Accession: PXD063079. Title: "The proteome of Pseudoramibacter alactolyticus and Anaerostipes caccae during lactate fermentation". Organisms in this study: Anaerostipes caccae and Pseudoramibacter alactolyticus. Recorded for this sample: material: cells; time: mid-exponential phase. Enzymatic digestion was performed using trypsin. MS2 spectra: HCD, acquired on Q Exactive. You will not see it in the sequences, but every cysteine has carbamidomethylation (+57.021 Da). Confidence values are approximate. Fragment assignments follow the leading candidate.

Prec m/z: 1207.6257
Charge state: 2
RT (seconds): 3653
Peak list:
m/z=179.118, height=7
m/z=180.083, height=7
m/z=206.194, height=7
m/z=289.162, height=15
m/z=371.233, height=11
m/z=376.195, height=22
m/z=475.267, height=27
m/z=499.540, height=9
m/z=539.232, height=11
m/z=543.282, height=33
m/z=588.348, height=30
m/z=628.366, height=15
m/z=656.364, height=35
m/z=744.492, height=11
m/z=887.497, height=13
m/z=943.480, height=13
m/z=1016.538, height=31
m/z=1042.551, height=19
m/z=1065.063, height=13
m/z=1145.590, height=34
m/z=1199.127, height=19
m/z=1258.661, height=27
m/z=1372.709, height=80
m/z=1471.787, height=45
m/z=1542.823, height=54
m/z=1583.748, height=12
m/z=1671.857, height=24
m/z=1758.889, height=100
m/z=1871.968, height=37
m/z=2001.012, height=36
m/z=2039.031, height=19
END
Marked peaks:
289.162,y3+
376.195,y4+
475.267,y5+
543.282,b5+
588.348,y6+
628.366,a6+
656.364,b6+
887.497,y9+
943.480,b9+
1016.538,y10+
1042.551,b10+
1065.063,y20++
1145.590,y11+
1199.127,precursor-NH3++
1258.661,y12+
1372.709,y13+
1471.787,y14+
1542.823,y15+
1671.857,y16+
1758.889,y17+
1871.968,y18+
2001.012,y19+
2039.031,b19+
Call: DAVKEISEAVNLEEAEVIVSGGR
Reliability: 99%
Mods: none | Formula: C102H172N28O39 | Theoretical neutral mass: 2413.2336 Da | Mass error: +1.3 ppm | Share of listed intensity explained: 91% | Bonds covered: 16 of 22 | Source protein: Electron transfer flavoprotein FAD-binding domain protein (etfA, B0MCQ6) | Taxon: Anaerostipes caccae | Observed mass: 2413.237 Da | Residues the ladder does not order: D1-V3, A15-V17, G21-R23